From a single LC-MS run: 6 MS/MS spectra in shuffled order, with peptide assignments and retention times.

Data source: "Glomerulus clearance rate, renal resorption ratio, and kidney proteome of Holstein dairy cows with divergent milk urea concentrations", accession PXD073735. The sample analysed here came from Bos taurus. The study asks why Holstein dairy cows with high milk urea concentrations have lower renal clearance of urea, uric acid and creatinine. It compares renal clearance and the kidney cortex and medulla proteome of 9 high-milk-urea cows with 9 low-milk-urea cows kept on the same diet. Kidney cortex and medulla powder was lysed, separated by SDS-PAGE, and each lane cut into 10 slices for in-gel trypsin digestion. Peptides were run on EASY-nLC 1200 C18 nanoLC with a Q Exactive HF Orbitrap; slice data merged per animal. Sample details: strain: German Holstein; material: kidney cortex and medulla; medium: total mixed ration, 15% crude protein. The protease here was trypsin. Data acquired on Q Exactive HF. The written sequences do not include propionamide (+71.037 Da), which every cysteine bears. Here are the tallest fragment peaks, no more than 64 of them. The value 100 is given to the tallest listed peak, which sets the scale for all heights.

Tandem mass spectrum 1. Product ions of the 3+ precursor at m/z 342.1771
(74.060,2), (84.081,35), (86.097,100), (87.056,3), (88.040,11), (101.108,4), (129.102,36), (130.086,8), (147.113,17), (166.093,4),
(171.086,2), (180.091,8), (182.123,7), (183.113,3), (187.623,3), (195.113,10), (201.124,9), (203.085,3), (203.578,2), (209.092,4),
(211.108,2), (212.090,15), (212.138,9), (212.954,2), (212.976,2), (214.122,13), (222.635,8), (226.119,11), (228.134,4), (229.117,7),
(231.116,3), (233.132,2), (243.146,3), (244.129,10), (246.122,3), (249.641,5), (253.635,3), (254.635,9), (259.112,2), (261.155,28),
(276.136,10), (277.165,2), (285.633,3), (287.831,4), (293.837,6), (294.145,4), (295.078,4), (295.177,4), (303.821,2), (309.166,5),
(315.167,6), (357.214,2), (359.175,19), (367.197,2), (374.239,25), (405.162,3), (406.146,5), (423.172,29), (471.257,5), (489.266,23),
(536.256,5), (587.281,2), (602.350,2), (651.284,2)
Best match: KM(ox)M(ox)LDLNK - very high, 99%
Matched peaks:
mz,ion
147.113,y1
74.060,y1++
261.155,y2
374.239,y3
187.623,y3++
489.266,y4
602.350,y5
276.136,b2
423.172,b3
212.090,b3++
536.256,b4
651.284,b5
129.102,y1-H2O
130.086,y1-NH3
243.146,y2-H2O
244.129,y2-NH3
357.214,y3-NH3
471.257,y4-H2O
212.138,b2-CH4SO
259.112,b2-NH3
359.175,b3-CH4SO
405.162,b3-H2O
406.146,b3-NH3
203.085,b3-H2O++
203.578,b3-NH3++
587.281,b5-CH4SO
101.108,a1
201.124,internal LD-CO
228.134,internal LN
229.117,internal LD
295.078,internal M(ox)M(ox)
84.081,K-NH3 immonium
86.097,L/I immonium
87.056,N immonium
88.040,D immonium
RT: 19.1 min

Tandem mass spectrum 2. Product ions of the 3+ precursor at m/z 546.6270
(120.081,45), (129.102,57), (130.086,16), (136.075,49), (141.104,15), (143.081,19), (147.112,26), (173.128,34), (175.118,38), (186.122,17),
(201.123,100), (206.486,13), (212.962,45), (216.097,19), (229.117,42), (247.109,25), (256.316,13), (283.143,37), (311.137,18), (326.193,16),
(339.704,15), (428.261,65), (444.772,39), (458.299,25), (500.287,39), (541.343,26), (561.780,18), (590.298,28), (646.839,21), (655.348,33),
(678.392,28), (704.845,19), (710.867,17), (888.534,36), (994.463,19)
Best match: LSQYEEPIHLPGVR - very high, 99%
Matched peaks:
mz,ion
175.118,y1
428.261,y4
541.343,y5
678.392,y6
339.704,y6++
888.534,y8
444.772,y8++
655.348,y11++
201.123,b2
500.287,y9-H2O++
646.839,y11-NH3++
710.867,y12-NH3++
173.128,a2
216.097,internal SQ
136.075,Y immonium
RT: 59.1 min

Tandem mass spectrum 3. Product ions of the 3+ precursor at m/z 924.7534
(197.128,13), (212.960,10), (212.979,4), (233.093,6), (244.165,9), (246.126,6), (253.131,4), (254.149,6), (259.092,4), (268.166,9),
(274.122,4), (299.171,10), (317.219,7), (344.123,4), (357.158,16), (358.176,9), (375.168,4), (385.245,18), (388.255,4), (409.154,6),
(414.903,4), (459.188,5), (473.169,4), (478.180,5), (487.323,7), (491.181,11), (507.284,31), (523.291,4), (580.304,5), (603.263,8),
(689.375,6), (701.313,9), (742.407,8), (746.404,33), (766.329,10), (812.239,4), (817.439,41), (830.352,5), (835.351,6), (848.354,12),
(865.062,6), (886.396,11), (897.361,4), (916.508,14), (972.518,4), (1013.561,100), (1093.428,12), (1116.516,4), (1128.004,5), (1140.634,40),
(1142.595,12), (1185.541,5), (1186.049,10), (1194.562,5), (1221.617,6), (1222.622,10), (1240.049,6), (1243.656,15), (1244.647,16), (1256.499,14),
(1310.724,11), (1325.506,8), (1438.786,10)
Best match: MTEEPLM(ox)CAYCVTEPVAGSDVAGIK - high, 90%
Matched peaks:
mz,ion
317.219,y3
388.255,y4
487.323,y5
244.165,y5++
689.375,y7
746.404,y8
817.439,y9
916.508,y10
1013.561,y11
507.284,y11++
1142.595,y12
1243.656,y13
233.093,b2
491.181,b4
701.313,b6
848.354,b7
1093.428,b9
1256.499,b10
344.123,b3-H2O
473.169,b4-H2O
830.352,b7-H2O
197.128,internal PV
246.126,internal CV-CO
259.092,internal EE
268.166,internal PVA
274.122,internal CV
357.158,internal CVT-H2O
358.176,internal PLM(ox)
375.168,internal CVT
409.154,internal CAY
603.263,internal PLM(ox)CA
766.329,internal PLM(ox)CAY
RT: 69.6 min

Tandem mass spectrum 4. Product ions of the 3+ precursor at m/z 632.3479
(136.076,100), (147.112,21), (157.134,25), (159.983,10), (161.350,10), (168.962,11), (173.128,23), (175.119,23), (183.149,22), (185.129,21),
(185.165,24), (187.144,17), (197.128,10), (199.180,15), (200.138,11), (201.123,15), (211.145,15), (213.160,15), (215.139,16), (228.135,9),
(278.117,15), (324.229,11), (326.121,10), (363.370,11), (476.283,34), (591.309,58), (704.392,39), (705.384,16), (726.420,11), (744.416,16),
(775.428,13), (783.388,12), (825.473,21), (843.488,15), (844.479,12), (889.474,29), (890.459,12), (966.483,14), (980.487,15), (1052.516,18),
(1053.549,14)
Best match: EYKPLIVYNAIDSLTR - very high, 99%
Matched peaks:
mz,ion
175.119,y1
476.283,y4
591.309,y5
704.392,y6
775.428,y7
889.474,y8
843.488,b7
726.420,b6-H2O
157.134,internal AI-CO
173.128,internal SL-CO
183.149,internal PL-CO
185.129,internal AI
185.165,internal IV-CO
187.144,internal LT-CO
197.128,internal LT-H2O
201.123,internal SL
211.145,internal PL
213.160,internal IV
215.139,internal LT
324.229,internal PLI
136.076,Y immonium
RT: 81.9 min

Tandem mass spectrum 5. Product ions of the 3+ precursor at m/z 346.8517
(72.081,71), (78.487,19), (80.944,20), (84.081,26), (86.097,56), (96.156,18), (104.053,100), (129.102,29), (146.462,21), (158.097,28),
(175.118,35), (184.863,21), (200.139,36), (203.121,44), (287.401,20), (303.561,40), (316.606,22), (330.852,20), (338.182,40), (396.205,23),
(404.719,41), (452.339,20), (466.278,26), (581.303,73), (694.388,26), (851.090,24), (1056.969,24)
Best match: MVNLDKYR - very high, 99%
Matched peaks:
mz,ion
175.118,y1
338.182,y2
466.278,y3
581.303,y4
694.388,y5
404.719,y6++
396.205,y6-NH3++
203.121,a2
72.081,V immonium
84.081,K-NH3 immonium
86.097,L/I immonium
104.053,M immonium
RT: 34.1 min

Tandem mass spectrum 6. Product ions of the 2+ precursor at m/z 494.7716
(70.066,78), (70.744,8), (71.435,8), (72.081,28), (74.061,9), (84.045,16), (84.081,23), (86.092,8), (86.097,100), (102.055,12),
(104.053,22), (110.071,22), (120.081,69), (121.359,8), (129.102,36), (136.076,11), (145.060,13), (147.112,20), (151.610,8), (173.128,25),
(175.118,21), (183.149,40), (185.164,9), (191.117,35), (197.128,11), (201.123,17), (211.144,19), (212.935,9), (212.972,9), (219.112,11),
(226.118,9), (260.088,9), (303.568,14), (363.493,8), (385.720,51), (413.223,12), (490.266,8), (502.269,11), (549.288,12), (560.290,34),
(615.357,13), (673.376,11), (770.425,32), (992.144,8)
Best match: AFPLFTHR - very high, 99%
Matched peaks:
mz,ion
175.118,y1
413.223,y3
560.290,y4
673.376,y5
770.425,y6
385.720,y6++
219.112,b2
191.117,a2
183.149,internal PL-CO
211.144,internal PL
70.066,P immonium
74.061,T immonium
86.097,L/I immonium
110.071,H immonium
120.081,F immonium
RT: 49.7 min